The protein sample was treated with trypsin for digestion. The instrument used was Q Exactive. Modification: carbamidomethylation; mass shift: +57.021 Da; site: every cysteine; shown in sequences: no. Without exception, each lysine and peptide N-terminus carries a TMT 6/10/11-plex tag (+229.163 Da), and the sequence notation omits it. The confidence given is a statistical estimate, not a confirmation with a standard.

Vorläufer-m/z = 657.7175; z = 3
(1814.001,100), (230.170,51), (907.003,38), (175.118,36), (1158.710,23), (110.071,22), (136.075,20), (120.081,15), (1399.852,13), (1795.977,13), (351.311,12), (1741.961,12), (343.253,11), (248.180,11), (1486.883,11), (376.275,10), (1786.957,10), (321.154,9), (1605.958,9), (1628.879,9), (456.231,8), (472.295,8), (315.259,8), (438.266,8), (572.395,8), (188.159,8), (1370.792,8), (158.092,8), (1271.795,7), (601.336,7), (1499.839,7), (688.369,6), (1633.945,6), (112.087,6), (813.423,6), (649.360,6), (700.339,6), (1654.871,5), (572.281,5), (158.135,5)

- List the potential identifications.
  1. LEESLKLQSFYR (high)

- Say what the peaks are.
  imm R-NH3 112.087, imm F 120.081, imm Y 136.075, y1-NH3 158.092, y1 175.118, whole tag 230.170, a1 315.259, y2-NH3 321.154, b1 343.253, b2 472.295, y4 572.281, b3 601.336, b4 688.369, y5 700.339, y6 813.423, b6 1158.710, b7 1271.795, y9 1370.792, b8 1399.852, b9 1486.883, y10 1499.839, a10 1605.958, y11 1628.879, b10 1633.945

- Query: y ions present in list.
  y1, y4, y5, y6, y9, y10 and y11.

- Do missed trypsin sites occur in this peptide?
  1: after K6.